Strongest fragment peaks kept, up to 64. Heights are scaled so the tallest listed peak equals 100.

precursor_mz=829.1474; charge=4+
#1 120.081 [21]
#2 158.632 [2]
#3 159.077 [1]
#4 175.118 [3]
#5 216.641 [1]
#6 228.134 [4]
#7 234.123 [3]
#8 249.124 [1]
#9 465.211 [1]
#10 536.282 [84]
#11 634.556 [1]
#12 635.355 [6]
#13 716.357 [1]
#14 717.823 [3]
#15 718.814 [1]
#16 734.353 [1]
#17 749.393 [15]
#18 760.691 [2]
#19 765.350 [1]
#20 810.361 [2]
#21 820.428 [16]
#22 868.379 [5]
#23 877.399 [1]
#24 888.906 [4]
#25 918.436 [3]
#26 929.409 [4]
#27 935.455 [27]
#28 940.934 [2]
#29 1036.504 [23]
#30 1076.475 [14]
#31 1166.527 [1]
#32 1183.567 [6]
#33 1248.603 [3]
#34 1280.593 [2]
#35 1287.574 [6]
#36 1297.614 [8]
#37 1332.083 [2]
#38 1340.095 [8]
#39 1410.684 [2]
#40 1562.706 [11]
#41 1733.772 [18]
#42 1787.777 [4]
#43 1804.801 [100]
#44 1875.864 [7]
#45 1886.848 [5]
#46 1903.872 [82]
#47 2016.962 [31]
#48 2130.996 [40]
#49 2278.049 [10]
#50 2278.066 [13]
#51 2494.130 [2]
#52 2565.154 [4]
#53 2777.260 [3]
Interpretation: FETERHEFPNFQGNAVINFTDANVPYTR
Assignment confidence: confident, 98%
Modifications: none
Elemental formula: C149H213N41O46
Theoretical neutral mass: 3312.5588 Da
Intensity explained: 93%
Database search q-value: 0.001
Taxon: Escherichia coli
Measured neutral mass: 3312.560 Da
Fragment assignments:
* 1804.801 = b15
* 536.282 = y4
* 1903.872 = b16
* 2130.996 = b18
* 2016.962 = b17
* 935.455 = y8
* 1036.504 = y9
* 120.081 = immonium F
* 1733.772 = b14
* 820.428 = y7
* 749.393 = y6
* 1076.475 = b8
* 2278.066 = b19
* 1562.706 = b12
* 1340.095 = b23(2+)
* 1297.614 = y11
* 1875.864 = a16
* 635.355 = y5
* 1287.574 = b10
* 1183.567 = y10
* 1886.848 = b16-NH3
* 2565.154 = b22
* 1787.777 = b15-NH3
* 228.134 = int(IN)
* 929.409 = b7
* 918.436 = y8-NH3
* 717.823 = b11(2+)
* 175.118 = y1
* 1248.603 = y22-H2O(2+)
* 1410.684 = y12
* 2494.130 = b21
* 1280.593 = y11-NH3
* 810.361 = b13(2+)
* 249.124 = a2
* 465.211 = b7(2+)

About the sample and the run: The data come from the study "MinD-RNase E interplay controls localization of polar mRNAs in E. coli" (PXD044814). The sample derives from Escherichia coli. Minicells purified and lysed; anti-GFP pull-down of MS2-GFP-bound mRNA-protein complexes; on-bead trypsin digestion, C18 stage tips; nano-UPLC (Easy-nLC1000) 240-min gradient on Q Exactive Plus, HCD; MaxQuant/Perseus analysis. The protease here was trypsin. Spectrometer: Q Exactive Plus. Multiply charged fragments may be listed at their singly charged m/z, since the data were charge-deconvoluted.